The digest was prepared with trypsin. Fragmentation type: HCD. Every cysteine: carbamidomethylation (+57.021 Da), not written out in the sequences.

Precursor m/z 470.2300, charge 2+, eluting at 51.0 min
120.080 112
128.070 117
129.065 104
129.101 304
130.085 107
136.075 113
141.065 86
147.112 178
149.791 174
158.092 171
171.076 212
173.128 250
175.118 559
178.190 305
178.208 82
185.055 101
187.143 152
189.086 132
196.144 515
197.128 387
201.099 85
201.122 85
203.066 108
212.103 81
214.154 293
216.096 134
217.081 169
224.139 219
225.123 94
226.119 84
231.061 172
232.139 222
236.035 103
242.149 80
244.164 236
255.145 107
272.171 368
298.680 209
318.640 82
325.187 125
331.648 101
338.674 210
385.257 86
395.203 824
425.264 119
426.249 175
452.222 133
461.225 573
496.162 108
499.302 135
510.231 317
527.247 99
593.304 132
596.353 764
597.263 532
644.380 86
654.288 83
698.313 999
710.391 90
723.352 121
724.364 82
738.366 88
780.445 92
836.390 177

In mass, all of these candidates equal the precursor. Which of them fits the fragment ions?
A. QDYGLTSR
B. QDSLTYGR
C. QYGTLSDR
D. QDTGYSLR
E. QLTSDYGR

Option E, QLTSDYGR. The number of matched b and y ions is 1 for A, 3 for B, 1 for C, 1 for D and 7 for E.

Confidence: 99%
Fragment annotation: 136.08 imm Y; 158.09 y1-NH3; 175.12 y1; 214.15 a2; 224.14 b2-H2O; 225.12 b2-NH3; 232.14 y2; 242.15 b2; 325.19 b3-H2O; 395.20 y3; 461.23 precursor-H2O++; 510.23 y4; 527.25 b5-H2O; 597.26 y5; 698.31 y6